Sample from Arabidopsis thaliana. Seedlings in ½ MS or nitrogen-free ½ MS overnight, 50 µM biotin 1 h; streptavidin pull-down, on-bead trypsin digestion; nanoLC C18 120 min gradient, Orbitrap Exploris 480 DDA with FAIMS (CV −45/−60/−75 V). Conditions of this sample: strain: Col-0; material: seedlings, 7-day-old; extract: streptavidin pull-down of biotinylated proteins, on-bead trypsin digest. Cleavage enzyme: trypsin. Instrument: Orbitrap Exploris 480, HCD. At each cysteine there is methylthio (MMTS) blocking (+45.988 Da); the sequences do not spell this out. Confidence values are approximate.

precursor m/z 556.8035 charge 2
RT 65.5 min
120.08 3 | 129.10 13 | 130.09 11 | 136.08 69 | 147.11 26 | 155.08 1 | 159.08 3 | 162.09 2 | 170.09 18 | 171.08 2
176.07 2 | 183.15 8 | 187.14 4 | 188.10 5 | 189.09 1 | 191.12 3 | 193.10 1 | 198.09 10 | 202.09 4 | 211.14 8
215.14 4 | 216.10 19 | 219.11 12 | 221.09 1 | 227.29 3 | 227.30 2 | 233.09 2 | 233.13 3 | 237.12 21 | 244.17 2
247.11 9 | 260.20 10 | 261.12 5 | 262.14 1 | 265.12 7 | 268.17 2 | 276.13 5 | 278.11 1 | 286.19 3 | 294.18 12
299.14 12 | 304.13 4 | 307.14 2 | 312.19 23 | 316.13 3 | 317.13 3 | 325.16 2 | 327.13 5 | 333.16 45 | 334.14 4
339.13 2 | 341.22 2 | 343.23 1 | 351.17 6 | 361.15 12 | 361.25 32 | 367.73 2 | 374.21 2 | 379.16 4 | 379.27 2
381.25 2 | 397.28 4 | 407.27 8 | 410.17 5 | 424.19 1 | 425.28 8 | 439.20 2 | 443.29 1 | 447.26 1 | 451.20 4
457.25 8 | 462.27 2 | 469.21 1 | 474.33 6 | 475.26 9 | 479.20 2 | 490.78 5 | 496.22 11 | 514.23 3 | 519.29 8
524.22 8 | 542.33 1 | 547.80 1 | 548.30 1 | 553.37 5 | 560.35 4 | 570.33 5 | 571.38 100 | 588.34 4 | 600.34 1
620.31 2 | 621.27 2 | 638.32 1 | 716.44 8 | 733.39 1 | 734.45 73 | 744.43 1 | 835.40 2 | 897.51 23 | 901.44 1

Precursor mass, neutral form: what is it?
Result 1111.592 Da; calc: (m/z − 1.00728) × 2.

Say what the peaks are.
147.11: y1 +K
260.20: y2 +I
361.25: y3 +T
474.33: y4 +I
571.38: y5 +P
286.19: y5²⁺
734.45: y6 +Y
367.73: y6²⁺
897.51: y7 +Y
216.10: b3 +GGT
379.16: b4 +Y
129.10: y1-H2O
130.09: y1-NH3
343.23: y3-H2O
553.37: y5-H2O
716.44: y6-H2O
490.78: y8-H2O²⁺
519.29: y9-H2O²⁺
198.09: b3-H2O
361.15: b4-H2O
524.22: b5-H2O
621.27: b6-H2O
835.40: b8-H2O
188.10: a3
351.17: a4
547.80: parent-H2O²⁺
159.08: int(GT)
183.15: int(PI-CO)
187.14: int(IT-CO)
211.14: int(PI)
215.14: int(IT)
233.13: int(YP-CO)
237.12: int(TY-CO)
247.11: int(TY-H2O)
261.12: int(YP)
265.12: int(TY)
294.18: int(PIT-H2O)
299.14: int(YY-CO)
312.19: int(PIT)
327.13: int(YY)
374.21: int(YPI)
424.19: int(YYP)
425.28: int(PITI)
475.26: int(YPIT)
136.08: immonium Y
548.30: parent-H2O²⁺ 13C

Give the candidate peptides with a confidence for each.
1. GGTYYPITIK (secure)